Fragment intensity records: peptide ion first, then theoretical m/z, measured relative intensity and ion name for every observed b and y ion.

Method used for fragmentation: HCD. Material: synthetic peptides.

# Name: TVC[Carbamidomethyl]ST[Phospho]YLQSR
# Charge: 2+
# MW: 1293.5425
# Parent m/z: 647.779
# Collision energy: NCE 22
# Ion m/z, RA, assignment
175.119, 3, y1
201.123, 21, b2
262.151, 8, y2
361.154, 12, b3
390.210, 11, y3
448.186, 2, b4
503.294, 11, y4
547.720, 100, y8++
597.255, 4, y9++
666.357, 8, y5
792.263, 1, b6
847.371, 4, y6
905.347, 3, b7
934.403, 17, y7
1033.406, 2, b8
1094.434, 31, y8

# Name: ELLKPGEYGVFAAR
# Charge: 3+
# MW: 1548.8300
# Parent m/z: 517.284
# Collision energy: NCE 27
# Ion m/z, RA, assignment
175.119, 5, y1
232.634, 16, y4++
243.134, 5, b2
246.156, 7, y2
282.169, 3, y5++
317.193, 27, y3
392.211, 2, y7++
464.262, 100, y4
533.769, 26, y10++
563.330, 15, y5
597.817, 14, y11++
620.352, 33, y6
654.359, 11, y12++
710.901, 1, y13++
767.430, 3, b7
783.415, 6, y7
987.515, 5, b9
1066.532, 7, y10
1086.583, 1, b10

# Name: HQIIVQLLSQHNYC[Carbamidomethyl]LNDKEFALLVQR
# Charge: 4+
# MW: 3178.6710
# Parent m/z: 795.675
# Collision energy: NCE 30
# Ion m/z, RA, assignment
175.119, 24, y1
266.125, 90, b2
303.178, 21, y2
360.214, 17, b6++
379.209, 34, b3
402.246, 34, y3
416.756, 10, b7++
492.293, 28, b4
515.330, 41, y4
552.332, 24, y9++
591.361, 24, b5
609.846, 7, y10++
628.321, 3, y15+++
628.414, 55, y5
649.372, 3, b11++
666.867, 3, y11++
674.007, 10, y16+++
699.451, 72, y6
706.394, 21, b12++
719.420, 45, b6
723.409, 3, y12++
745.704, 10, y18+++
778.727, 24, b19+++
783.399, 10, y19+++
787.926, 31, b13++
803.424, 14, y13++
821.093, 7, y20+++
827.750, 7, b20+++
832.504, 41, b7
846.520, 100, y7
867.941, 21, b14++
884.956, 10, y14++
896.802, 7, y22+++
924.483, 17, b15++
934.497, 24, y23+++
941.978, 38, y15++
945.588, 7, b8
972.192, 31, y24+++
975.562, 76, y8
981.504, 17, b16++
1010.507, 38, y16++
1014.878, 10, y25+++
1032.620, 3, b9
1039.018, 21, b17++
1074.536, 14, y17++
1103.657, 17, y9
1118.052, 48, y18++
1160.679, 3, b10
1174.594, 17, y19++
1218.684, 10, y10
1231.136, 10, y20++
1332.727, 7, y11
1344.700, 3, y22++

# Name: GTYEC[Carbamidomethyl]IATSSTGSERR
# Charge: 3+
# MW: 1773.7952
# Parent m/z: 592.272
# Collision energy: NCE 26
# Ion m/z, RA, assignment
159.076, 8, b2
166.114, 2, y2++
322.140, 2, b3
331.220, 2, y2
440.218, 4, y8++
451.182, 3, b4
490.741, 11, y9++
526.260, 44, y10++
582.802, 36, y11++
611.213, 2, b5
662.817, 100, y12++
727.339, 85, y13++
808.870, 71, y14++

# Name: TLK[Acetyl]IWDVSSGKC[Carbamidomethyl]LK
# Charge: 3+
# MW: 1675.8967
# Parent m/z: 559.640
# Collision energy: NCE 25
# Ion m/z, RA, assignment
215.139, 12, b2
346.692, 1, y6++
385.245, 11, b3
390.208, 3, y7++
420.228, 1, y3
439.742, 6, y8++
497.255, 2, y9++
498.329, 3, b4
590.295, 24, y10++
605.344, 2, y5
646.837, 40, y11++
692.376, 3, y6
731.890, 100, y12++
779.408, 9, y7
788.432, 5, y13++
799.435, 3, b6
878.476, 3, y8
993.503, 4, y9
1179.583, 7, y10

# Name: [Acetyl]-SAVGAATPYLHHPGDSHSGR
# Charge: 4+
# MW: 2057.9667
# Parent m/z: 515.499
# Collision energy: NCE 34
# Ion m/z, RA, assignment
175.119, 7, y1
201.087, 15, b2
228.619, 2, y4++
232.140, 2, y2
272.135, 5, y5++
300.155, 21, b3
319.172, 7, y3
357.177, 17, b4
358.160, 3, y7++
362.832, 2, y10+++
400.527, 2, y11+++
406.686, 50, y8++
428.214, 3, b5
454.881, 4, y12+++
456.231, 5, y4
475.215, 19, y9++
487.232, 58, y13+++
499.251, 1, b6
506.244, 2, b15+++
520.915, 12, y14+++
543.263, 26, y5
543.745, 23, y10++
568.273, 2, y16+++
587.280, 4, y17+++
600.299, 18, b7
658.290, 4, y6
681.819, 17, y12++
701.349, 2, b14++
715.312, 13, y7
730.345, 100, y13++
780.869, 13, y14++
812.365, 94, y8
816.387, 7, y15++
880.417, 5, y17++
949.423, 27, y9
1086.482, 9, y10
1199.566, 3, y11

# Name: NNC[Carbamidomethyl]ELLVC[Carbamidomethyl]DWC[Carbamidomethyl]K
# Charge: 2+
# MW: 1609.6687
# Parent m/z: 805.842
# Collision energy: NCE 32
# Ion m/z, RA, assignment
147.113, 22, y1
229.093, 38, b2
307.143, 56, y2
389.124, 27, b3
493.223, 46, y3
518.166, 23, b4
608.250, 27, y4
631.250, 11, b5
768.280, 100, y5
867.349, 98, y6
980.433, 85, y7
1093.517, 59, y8
1222.559, 28, y9
1382.590, 22, y10

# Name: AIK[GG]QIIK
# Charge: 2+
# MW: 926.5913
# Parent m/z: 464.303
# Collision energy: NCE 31
# Ion m/z, RA, assignment
147.113, 91, y1
185.128, 16, b2
260.197, 39, y2
372.242, 12, y5++
373.281, 14, y3
427.266, 14, b3
428.784, 23, y6++
501.340, 21, y4
555.325, 18, b4
668.409, 24, b5
743.477, 100, y5

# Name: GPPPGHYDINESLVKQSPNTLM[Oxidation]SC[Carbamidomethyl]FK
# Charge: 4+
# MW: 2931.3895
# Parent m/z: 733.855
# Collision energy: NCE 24
# Ion m/z, RA, assignment
155.081, 33, b2
589.267, 17, b11++
688.279, 50, y5
711.352, 17, b20+++
728.850, 50, y12++
778.384, 33, y13++
878.442, 33, y15++
894.428, 33, y23+++
902.411, 33, y7
910.452, 33, b17++
926.779, 100, y24+++
934.442, 33, b9